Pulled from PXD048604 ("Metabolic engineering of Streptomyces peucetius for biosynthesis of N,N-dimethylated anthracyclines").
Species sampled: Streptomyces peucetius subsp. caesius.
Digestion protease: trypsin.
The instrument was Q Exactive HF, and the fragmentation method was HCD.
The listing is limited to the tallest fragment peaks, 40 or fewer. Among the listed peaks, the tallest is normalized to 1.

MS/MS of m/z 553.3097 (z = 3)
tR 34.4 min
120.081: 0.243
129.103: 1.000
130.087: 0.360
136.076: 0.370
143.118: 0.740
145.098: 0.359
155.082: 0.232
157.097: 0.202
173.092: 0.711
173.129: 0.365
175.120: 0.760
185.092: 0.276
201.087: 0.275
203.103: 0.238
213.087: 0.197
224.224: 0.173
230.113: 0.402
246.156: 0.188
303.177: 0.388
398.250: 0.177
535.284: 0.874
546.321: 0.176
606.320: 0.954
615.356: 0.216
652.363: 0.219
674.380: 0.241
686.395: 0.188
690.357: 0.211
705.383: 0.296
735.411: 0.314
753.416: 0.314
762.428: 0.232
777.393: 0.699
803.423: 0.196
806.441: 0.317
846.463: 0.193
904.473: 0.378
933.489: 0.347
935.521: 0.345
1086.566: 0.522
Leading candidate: KPDTPLTVTVAGTTTR
Assignment confidence: 0.90
Lower-ranked matches: none in contention
Mods: none
Elemental formula: C71H124N20O25
Monoisotopic mass: 1656.9046 Da
Bond coverage: 7 of 15
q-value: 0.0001
From protein: uroporphyrinogen-III C-methyltransferase (OGH68_20800, A0ABY6I9I9)
Residues: 202-217
Taxon: Streptomyces peucetius
Residues the ladder does not order: K1-L6, G12-T15
Explained peaks: {"175.120": "y1", "535.284": "y5", "606.320": "y6", "705.383": "y7", "806.441": "y8", "652.363": "b6", "753.416": "b7", "735.411": "b7-18", "935.521": "b9-18", "230.113": "int. AGT"}